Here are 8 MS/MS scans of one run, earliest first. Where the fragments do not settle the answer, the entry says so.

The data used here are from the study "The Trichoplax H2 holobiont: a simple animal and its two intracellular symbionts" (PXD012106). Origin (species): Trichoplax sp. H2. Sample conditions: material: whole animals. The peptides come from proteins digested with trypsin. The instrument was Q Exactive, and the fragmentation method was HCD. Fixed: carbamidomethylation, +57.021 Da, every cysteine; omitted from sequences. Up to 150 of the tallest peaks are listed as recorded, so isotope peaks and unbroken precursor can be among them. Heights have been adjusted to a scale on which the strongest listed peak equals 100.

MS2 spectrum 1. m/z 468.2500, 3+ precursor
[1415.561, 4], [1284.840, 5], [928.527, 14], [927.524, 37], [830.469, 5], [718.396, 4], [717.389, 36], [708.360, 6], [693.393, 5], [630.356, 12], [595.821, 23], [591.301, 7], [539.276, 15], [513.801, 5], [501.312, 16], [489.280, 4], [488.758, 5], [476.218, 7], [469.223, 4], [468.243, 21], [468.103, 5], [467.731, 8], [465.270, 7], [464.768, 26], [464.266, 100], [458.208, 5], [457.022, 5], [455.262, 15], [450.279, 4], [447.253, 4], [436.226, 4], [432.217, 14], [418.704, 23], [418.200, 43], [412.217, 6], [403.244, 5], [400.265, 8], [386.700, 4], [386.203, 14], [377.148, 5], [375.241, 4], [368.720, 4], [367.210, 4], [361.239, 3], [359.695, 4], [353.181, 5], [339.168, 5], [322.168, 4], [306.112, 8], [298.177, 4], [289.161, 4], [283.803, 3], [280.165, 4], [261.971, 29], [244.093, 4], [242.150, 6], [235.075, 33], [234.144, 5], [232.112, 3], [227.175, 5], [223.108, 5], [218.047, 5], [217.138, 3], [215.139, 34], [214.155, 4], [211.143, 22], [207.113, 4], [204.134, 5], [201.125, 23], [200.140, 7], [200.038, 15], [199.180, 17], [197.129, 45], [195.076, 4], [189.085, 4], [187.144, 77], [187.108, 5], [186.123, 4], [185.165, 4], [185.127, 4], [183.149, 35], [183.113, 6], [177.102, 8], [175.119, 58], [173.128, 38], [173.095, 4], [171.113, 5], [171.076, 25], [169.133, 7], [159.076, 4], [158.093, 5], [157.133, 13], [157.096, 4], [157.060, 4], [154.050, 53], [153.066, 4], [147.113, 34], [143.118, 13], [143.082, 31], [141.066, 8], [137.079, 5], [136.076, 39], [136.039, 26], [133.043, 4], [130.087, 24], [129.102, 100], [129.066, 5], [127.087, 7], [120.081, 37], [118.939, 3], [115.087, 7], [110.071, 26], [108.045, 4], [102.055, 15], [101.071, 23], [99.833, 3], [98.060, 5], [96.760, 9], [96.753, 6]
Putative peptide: no reliable match
Measured neutral mass: 1401.728 Da

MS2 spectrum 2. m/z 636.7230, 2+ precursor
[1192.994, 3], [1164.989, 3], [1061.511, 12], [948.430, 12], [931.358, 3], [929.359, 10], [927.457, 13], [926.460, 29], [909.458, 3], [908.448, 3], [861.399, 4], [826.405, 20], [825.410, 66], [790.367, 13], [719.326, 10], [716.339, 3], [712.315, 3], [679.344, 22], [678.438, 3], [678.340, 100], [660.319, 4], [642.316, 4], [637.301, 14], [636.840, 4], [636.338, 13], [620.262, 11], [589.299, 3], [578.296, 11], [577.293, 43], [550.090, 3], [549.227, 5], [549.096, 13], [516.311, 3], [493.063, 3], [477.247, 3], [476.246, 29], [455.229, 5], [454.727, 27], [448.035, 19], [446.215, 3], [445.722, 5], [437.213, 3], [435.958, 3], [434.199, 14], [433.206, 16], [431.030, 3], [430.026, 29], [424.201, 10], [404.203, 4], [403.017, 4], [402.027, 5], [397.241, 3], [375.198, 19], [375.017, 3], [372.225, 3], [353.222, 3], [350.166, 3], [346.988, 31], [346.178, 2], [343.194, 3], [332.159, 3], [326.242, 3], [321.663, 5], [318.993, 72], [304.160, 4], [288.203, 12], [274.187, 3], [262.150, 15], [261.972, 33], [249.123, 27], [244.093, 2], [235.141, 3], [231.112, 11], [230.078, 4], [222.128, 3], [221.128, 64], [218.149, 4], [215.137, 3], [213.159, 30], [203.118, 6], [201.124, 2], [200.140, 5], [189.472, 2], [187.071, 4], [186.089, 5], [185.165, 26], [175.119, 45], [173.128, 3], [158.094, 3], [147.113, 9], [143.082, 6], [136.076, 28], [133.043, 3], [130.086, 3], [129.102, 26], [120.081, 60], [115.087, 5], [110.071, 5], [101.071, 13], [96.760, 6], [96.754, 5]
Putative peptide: unassigned
Measured neutral mass: 1271.431 Da

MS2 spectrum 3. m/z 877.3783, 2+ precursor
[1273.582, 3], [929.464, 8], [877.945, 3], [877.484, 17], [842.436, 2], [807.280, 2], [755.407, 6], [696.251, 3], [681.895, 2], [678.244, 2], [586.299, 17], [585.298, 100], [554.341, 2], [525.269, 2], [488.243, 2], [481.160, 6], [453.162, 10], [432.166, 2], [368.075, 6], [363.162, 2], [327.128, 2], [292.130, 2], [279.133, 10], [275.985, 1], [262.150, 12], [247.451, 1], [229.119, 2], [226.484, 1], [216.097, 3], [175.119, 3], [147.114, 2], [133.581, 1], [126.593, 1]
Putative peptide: unassigned
Measured neutral mass: 1752.742 Da

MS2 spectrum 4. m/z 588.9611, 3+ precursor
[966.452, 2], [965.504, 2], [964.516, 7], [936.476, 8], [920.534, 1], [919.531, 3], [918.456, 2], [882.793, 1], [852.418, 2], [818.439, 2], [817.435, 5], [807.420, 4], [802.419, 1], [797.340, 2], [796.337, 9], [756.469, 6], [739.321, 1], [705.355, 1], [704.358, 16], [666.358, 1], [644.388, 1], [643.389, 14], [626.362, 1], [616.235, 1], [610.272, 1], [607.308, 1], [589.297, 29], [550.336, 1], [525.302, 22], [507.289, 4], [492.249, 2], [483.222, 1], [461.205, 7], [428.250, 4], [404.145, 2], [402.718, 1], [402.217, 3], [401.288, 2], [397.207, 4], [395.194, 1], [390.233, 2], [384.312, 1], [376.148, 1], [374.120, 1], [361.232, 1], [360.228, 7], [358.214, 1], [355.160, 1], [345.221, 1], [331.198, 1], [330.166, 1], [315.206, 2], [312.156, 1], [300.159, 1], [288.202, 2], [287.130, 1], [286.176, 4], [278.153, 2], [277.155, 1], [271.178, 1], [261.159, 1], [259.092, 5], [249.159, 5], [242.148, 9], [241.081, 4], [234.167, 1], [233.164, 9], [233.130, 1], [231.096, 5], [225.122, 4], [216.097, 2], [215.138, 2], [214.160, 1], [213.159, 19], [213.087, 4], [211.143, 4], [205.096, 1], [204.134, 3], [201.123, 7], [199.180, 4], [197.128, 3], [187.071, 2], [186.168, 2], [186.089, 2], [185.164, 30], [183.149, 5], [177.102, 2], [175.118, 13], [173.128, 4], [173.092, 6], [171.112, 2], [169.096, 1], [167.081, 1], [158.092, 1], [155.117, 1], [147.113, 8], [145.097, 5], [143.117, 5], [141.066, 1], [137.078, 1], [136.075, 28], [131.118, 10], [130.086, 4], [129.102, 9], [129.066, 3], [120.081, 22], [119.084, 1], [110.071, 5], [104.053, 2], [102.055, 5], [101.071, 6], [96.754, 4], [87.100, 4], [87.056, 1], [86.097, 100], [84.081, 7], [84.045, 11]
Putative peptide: TAIVTGGAQGIGEQFCR, 65%
Measured neutral mass: 1763.861 Da
Marked peaks:
  84.045 imm E-H2O
  86.097 imm L/I
  87.100 imm L/I isotope
  101.071 imm Q
  102.055 imm E
  120.081 imm F
  145.097 a2
  158.092 y1-NH3
  173.092 b2
  175.118 y1
  186.089 internal GGA
  216.097 internal TGG
  286.176 b3
  525.302 b6-H2O
  610.272 y4
  739.321 y5
  796.337 y6
  797.340 y6 isotope
  966.452 y8
Probable second peptide in the scan: EEYINQLIR (2+), giving b2 259.092, y2 288.202, y3 401.288, y5 643.389, y6 756.469, y7 919.531

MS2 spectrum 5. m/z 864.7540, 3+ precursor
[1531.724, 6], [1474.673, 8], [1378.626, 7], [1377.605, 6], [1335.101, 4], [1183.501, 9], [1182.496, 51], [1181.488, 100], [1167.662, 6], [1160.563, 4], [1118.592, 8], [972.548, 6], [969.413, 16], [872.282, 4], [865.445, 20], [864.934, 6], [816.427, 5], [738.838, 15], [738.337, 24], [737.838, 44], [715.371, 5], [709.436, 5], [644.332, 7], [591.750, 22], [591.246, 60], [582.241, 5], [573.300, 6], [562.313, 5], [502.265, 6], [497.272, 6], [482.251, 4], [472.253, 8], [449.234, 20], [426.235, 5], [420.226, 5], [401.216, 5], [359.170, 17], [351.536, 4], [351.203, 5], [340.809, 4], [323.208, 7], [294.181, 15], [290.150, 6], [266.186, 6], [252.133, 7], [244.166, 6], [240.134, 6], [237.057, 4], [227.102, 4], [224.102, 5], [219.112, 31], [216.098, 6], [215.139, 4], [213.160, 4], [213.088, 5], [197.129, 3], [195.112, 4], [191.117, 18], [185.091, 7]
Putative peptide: no confident match
Measured neutral mass: 2591.240 Da

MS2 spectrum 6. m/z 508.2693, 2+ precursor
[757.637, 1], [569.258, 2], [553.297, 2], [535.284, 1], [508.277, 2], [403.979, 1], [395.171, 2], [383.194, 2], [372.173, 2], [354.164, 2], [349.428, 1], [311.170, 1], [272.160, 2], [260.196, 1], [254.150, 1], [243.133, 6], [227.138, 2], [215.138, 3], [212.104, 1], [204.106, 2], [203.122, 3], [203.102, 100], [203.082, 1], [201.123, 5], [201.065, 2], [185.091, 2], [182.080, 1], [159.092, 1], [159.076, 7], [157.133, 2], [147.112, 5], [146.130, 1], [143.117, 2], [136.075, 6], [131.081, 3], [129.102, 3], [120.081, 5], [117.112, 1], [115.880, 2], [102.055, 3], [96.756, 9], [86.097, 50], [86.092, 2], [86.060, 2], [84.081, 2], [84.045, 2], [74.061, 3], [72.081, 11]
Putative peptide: unassigned
Measured neutral mass: 1014.524 Da

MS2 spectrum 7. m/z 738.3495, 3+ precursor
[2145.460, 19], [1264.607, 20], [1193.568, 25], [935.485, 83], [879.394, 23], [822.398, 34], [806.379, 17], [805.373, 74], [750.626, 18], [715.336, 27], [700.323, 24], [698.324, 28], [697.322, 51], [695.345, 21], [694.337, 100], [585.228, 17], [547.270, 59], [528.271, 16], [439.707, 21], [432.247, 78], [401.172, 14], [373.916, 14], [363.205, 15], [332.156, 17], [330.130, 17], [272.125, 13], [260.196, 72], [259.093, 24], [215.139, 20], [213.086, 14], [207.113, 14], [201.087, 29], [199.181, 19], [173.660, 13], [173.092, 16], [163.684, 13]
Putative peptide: not identified
Measured neutral mass: 2212.027 Da

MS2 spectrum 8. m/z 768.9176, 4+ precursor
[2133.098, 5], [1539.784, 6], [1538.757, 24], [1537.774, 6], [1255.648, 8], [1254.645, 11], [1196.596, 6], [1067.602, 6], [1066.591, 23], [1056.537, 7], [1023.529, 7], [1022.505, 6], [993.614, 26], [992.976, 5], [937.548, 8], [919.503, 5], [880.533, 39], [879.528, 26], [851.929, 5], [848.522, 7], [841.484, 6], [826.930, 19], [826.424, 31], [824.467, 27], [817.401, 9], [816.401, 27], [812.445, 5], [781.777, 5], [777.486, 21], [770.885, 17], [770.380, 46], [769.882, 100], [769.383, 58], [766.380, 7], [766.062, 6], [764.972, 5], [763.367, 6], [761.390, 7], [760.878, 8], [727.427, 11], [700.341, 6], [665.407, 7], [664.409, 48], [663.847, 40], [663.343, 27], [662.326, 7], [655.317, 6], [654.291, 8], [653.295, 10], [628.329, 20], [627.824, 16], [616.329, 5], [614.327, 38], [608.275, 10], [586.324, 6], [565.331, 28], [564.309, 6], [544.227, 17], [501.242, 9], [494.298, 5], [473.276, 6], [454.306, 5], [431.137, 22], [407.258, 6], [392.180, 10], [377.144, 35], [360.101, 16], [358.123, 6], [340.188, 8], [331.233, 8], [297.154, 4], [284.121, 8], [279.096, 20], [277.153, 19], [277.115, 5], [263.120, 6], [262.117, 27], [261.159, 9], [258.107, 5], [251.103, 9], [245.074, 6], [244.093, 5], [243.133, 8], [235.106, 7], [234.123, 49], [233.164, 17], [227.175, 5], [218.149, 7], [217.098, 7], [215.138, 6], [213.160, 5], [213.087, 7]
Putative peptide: unknown
Measured neutral mass: 3071.641 Da